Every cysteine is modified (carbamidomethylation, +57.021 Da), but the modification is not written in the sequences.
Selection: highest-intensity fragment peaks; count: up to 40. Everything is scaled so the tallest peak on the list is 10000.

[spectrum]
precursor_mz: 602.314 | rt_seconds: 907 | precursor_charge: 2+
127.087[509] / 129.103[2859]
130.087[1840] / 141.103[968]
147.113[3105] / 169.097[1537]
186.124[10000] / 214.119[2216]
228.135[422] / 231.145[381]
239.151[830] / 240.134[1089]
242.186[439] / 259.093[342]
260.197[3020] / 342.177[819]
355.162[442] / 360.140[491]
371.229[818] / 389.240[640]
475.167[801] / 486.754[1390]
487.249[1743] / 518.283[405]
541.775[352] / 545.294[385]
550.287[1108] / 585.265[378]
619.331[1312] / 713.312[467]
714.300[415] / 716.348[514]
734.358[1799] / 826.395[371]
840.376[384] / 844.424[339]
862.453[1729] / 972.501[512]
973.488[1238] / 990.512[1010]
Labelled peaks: 129.103 (y1-H2O) | 130.087 (y1-NH3) | 147.113 (y1) | 186.124 (a2) | 214.119 (b2) | 228.135 (internal VQ) | 242.186 (y2-H2O) | 259.093 (internal EE) | 260.197 (y2) | 342.177 (b3) | 360.140 (internal TEE) | 371.229 (y3-H2O) | 389.240 (y3) | 475.167 (internal DTEE) | 486.754 (y8-H2O(2+)) | 487.249 (y8-NH3(2+)) | 518.283 (y4) | 545.294 (y9(2+)) | 619.331 (y5) | 716.348 (y6-H2O) | 734.358 (y6) | 862.453 (y7) | 972.501 (y8-H2O) | 973.488 (y8-NH3) | 990.512 (y8)
Proposed peptide: NVQKDTEELK, probability 99%
Theoretical neutral mass: 1202.6143 Da; Cleavages seen: 9 of 9

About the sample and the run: Sample details: run type: standard. Fragmentation type: HCD. The peptides are synthetic standards.